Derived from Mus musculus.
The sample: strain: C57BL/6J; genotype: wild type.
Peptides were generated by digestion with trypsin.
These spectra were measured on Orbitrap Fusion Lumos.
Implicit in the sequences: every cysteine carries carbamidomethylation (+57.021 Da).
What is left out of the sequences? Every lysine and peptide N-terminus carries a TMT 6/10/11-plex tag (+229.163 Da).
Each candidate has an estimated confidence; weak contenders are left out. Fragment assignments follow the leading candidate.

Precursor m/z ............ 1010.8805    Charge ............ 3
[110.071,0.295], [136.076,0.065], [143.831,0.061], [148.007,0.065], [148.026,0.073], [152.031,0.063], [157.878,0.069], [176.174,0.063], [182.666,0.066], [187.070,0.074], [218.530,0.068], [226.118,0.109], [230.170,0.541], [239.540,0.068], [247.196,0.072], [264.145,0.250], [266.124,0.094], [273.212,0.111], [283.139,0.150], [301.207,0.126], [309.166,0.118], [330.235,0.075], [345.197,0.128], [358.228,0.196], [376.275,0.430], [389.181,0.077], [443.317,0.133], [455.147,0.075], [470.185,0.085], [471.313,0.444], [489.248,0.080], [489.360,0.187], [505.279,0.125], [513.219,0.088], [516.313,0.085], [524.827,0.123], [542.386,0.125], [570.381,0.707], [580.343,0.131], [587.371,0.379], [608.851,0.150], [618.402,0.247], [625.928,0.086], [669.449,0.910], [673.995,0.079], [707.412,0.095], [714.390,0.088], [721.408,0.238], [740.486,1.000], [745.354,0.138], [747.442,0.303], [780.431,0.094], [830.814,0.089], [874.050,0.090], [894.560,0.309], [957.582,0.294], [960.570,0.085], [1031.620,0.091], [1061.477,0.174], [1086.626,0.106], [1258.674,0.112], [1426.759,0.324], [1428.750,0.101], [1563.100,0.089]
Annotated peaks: immonium H 110.071, immonium Y 136.076, internal PQ 226.118, whole tag 230.170, internal HQ 266.124, a1 273.212, internal QGP 283.139, b1 301.207, a2 330.235, b2 358.228, y1 376.275, internal PQY 389.181, a3 443.317, internal PAGDE 470.185, b3 471.313, y2 489.360, b9++ 516.313, a4 542.386, b4 570.381, b10++ 580.343, b11++ 608.851, y3 618.402, b5 669.449, b13++ 721.408, b6 740.486, y4 747.442, b8 894.560, y6 957.582, b9 1031.620, y7 1086.626, y9 1258.674, y11 1426.759
Proposed peptides: {"AGLVVAPGHQGPQYPAGDEPLEEIK": "99%"}
PTMs: only the fixed ones | Calculated mass: 3029.6228 Da | Mass error: -1.0 ppm | Bonds covered: 19 of 24 | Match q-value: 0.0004 | From protein: Nitric oxide-associated protein 1 (Noa1, Q9JJG9) | Taxon: Mus musculus | Precursor neutral mass: 3029.620 Da